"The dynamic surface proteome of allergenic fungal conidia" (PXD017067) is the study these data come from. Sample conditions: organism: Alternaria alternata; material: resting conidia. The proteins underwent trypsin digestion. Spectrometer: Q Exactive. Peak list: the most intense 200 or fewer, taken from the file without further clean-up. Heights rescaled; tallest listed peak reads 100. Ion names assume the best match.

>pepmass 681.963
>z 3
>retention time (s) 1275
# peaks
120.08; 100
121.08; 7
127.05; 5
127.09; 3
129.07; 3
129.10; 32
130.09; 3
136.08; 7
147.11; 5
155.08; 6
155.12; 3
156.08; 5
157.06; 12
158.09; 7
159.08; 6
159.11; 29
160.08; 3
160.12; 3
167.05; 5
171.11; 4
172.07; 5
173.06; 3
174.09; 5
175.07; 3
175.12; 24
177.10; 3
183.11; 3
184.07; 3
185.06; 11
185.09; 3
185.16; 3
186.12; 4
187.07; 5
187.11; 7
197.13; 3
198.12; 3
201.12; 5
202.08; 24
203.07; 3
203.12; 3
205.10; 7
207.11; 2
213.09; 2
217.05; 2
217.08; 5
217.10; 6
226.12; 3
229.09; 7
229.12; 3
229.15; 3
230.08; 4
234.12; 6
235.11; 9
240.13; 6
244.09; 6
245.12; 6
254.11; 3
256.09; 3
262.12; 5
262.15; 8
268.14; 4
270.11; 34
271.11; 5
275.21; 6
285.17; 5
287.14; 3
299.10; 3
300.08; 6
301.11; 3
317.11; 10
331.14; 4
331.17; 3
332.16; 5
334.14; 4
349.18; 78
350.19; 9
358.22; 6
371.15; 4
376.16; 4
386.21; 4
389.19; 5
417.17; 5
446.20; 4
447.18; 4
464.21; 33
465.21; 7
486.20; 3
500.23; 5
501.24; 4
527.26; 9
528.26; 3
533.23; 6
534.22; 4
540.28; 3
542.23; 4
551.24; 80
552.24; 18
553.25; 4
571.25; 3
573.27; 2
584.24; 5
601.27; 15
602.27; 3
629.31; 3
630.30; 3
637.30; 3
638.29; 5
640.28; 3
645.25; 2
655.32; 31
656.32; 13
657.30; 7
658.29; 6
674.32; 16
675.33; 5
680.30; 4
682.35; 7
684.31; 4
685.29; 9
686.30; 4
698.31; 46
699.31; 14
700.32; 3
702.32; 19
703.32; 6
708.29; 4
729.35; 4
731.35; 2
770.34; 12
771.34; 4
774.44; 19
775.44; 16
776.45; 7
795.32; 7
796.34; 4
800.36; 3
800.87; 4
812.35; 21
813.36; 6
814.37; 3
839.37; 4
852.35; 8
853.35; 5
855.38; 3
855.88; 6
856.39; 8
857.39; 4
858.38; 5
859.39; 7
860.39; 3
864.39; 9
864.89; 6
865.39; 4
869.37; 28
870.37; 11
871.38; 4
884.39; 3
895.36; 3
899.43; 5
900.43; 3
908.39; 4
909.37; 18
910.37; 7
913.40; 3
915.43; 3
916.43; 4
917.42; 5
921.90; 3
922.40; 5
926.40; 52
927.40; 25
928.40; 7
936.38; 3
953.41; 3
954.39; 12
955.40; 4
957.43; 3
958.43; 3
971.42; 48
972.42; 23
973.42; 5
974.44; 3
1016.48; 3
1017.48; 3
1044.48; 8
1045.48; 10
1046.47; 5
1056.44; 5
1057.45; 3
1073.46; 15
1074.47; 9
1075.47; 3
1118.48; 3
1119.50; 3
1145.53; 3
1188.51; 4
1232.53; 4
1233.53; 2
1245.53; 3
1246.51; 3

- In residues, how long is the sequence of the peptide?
  Its length is 19 residues.

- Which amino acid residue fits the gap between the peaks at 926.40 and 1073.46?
  Gap of 147.06 observed, consistent with residue mass 147.07 for phenylalanine (F).

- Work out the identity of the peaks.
  120.08 [immonium F]; 121.08 [immonium F isotope]; 127.09 [internal PG-CO]; 155.08 [internal PG]; 157.06 [internal SS-H2O]; 158.09 [y1-NH3]; 172.07 [internal GN]; 173.06 [internal GD]; 174.09 [a2]; 175.07 [internal SS]; 175.12 [y1]; 177.10 [internal FG-CO]; 184.07 [b2-H2O]; 185.06 [b2-NH3]; 202.08 [b2]; 203.07 [internal SD]; 205.10 [internal FG]; 207.11 [internal FS-CO]; 229.09 [internal GGN]; 230.08 [internal ND]; 234.12 [internal NF-CO]; 235.11 [internal FS]; 244.09 [internal DQ]; 245.12 [y2-NH3]; 262.12 [internal NF]; 262.15 [y2]; 270.11 [internal PGD]; 271.11 [internal PGD isotope]; 285.17 [internal QR]; 299.10 [b3-H2O]; 300.08 [b3-NH3]; 317.11 [b3]; 331.17 [y3-H2O]; 332.16 [y3-NH3]; 349.18 [y3]; 350.19 [y3 isotope]; 371.15 [internal TPGD]; 376.16 [internal FGGN]; 386.21 [internal QRT]; 417.17 [internal PGDF]; 446.20 [y4-H2O]; 447.18 [y4-NH3]; 464.21 [y4]; 465.21 [y4 isotope]; 501.24 [internal DQRT]; 533.23 [y5-H2O]; 551.24 [y5]; 552.24 [y5 isotope]; 553.25 [y5 2nd isotope]; 573.27 [a5]; 584.24 [b5-NH3]; 601.27 [b5]; 602.27 [b5 isotope]; 674.32 [a6]; 675.33 [a6 isotope]; 680.30 [y6-H2O]; 684.31 [b6-H2O]; 685.29 [b6-NH3]; 686.30 [b6-NH3 isotope]; 698.31 [y6]; 699.31 [y6 isotope]; 700.32 [y6 2nd isotope]; 702.32 [b6]; 703.32 [b6 isotope]; 795.32 [y7-NH3]; 800.36 [y15++]; 812.35 [y7]; 813.36 [y7 isotope]; 814.37 [y7 2nd isotope]; 839.37 [b8-NH3]; 852.35 [y8-NH3]; 853.35 [y8-NH3 isotope]; 855.38 [y16-H2O++]; 855.88 [y16-NH3++]; 856.39 [b8]; 857.39 [b8 isotope]; 864.39 [y16++]; 864.89 [y16++ isotope]; 865.39 [y16++ 2nd isotope]; 869.37 [y8]; 870.37 [y8 isotope]; 871.38 [y8 2nd isotope]; 908.39 [y9-H2O]; 909.37 [y9-NH3]; 910.37 [y9-NH3 isotope]; 913.40 [y17-NH3++]; 921.90 [y17++]; 922.40 [y17++ isotope]; 926.40 [y9]; 927.40 [y9 isotope]; 928.40 [y9 2nd isotope]; 953.41 [b9-H2O]; 954.39 [b9-NH3]; 955.40 [b9-NH3 isotope]; 971.42 [b9]; 972.42 [b9 isotope]; 973.42 [b9 2nd isotope]; 1056.44 [y10-NH3]; 1057.45 [y10-NH3 isotope]; 1073.46 [y10]; 1074.47 [y10 isotope]; 1075.47 [y10 2nd isotope]; 1118.48 [b10]; 1232.53 [b12]; 1233.53 [b12 isotope]

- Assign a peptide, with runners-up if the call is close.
  SNDQRTPGDFGGNFSDSSR
Estimated confidence: 99%

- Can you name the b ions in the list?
  b2, b3, b5, b6, b8, b9, b10 and b12.

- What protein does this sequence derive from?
  LysM domain-containing protein (AA0117_g4505, A0A4Q4NKI0, Alternaria alternata), residues 218 to 236; the same sequence is also encoded elsewhere (other genes: 1).

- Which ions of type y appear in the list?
  y1, y2, y3, y4, y5, y6, y7, y8, y9, y10, y15, y16 and y17.